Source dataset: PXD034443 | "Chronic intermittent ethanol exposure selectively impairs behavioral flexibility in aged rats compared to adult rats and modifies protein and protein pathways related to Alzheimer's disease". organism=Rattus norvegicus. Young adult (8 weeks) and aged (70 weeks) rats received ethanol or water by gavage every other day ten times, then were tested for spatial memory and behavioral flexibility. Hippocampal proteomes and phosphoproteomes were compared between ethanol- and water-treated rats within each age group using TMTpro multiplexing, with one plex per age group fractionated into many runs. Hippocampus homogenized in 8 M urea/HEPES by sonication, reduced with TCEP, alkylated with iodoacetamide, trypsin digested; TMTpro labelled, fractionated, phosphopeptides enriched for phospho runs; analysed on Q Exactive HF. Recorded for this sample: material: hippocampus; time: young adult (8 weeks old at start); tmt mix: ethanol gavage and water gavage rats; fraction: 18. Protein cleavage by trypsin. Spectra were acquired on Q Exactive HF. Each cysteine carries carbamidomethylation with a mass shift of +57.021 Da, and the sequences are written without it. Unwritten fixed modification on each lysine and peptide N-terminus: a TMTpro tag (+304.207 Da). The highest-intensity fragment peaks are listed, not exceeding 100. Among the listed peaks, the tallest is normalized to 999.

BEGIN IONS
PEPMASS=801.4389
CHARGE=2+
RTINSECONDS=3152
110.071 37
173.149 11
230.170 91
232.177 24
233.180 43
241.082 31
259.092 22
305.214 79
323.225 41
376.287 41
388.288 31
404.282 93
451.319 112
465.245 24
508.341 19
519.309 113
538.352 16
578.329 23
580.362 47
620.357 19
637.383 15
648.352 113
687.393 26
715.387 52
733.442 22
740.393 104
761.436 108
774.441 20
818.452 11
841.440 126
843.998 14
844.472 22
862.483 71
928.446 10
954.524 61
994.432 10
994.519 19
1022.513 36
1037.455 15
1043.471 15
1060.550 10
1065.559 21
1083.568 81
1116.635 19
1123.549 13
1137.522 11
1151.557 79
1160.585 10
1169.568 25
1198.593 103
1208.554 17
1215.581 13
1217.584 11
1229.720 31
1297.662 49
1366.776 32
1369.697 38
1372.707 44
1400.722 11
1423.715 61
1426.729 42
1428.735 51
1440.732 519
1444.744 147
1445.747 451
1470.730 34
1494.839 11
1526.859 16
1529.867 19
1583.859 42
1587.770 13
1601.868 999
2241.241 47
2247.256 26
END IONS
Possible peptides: {"VDELTCEK": "99%"}
Elemental formula: C56[13C]14H118N12[15N]4O23S | Calculated mass: 1600.8628 Da | Precursor mass error: +0.3 ppm | Cleavages seen: 7 of 7 | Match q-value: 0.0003 | Measured neutral mass: 1600.863 Da
Peaks accounted for:
- y1, 451.32
- y2, 580.36
- y3, 740.39
- y4, 841.44
- y5, 954.52
- y6, 1083.57
- y7, 1198.59
- b1, 404.28
- b2, 519.31
- b3, 648.35
- b4, 761.44
- b5, 862.48
- b6, 1022.51
- b7, 1151.56
- y6-H2O, 1065.56
- b5-H2O, 844.47
- a1, 376.29
- a3, 620.36
- a4, 733.44
- a6, 994.52
- parent, 1601.87
- intact tag, 305.21